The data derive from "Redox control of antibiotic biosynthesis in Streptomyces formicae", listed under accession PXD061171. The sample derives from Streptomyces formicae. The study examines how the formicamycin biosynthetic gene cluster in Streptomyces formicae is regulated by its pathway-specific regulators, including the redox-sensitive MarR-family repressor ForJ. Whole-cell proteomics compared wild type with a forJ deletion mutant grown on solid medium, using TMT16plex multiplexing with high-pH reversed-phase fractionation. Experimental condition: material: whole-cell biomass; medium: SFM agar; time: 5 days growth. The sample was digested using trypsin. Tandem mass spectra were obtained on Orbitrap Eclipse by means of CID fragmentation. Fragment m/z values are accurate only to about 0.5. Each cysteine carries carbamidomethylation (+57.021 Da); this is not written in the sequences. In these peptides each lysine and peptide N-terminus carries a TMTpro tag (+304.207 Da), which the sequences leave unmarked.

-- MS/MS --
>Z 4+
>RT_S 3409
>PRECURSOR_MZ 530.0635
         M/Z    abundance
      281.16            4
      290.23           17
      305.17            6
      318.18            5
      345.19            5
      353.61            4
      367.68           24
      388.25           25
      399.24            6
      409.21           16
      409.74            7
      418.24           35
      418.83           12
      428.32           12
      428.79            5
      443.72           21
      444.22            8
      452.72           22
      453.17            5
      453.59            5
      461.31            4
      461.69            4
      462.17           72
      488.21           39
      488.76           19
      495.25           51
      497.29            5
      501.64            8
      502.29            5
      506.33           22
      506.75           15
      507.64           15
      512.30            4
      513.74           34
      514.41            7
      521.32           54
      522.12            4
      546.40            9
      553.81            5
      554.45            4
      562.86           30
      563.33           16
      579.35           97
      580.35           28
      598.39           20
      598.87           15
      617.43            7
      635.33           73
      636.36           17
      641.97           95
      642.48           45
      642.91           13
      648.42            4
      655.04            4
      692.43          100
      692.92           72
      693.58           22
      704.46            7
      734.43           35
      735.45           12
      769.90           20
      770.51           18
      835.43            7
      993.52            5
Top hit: SENVTSALKPHGIR
Confidence: secure
Alternatives: none found
Modified residues: only the fixed ones; Calculated monoisotopic mass: 2116.2250 Da; Precursor mass error: -0.0 ppm; Matched intensity: 59%; Bonds covered: 9 of 13; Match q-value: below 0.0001; Neutral mass: 2116.225 Da; Order taken from the database: S1-E2, P10-H11, G12-R14
Explained peaks: 345.19 is y3, 579.35 is y5, 290.23 is y5²⁺, 506.33 is y6²⁺, 562.86 is y7²⁺, 598.39 is y8²⁺, 641.97 is y9²⁺, 428.32 is y9³⁺, 692.43 is y10²⁺, 462.17 is y10³⁺, 495.25 is y11³⁺, 521.32 is b2, 635.33 is b3, 734.43 is b4, 835.43 is b5, 993.52 is b7, 497.29 is b7²⁺, 769.90 is b9²⁺, 617.43 is b3-H2O, 488.21 is b7-H2O²⁺, 580.35 is y5 13C, 636.36 is b3 13C, 735.45 is b4 13C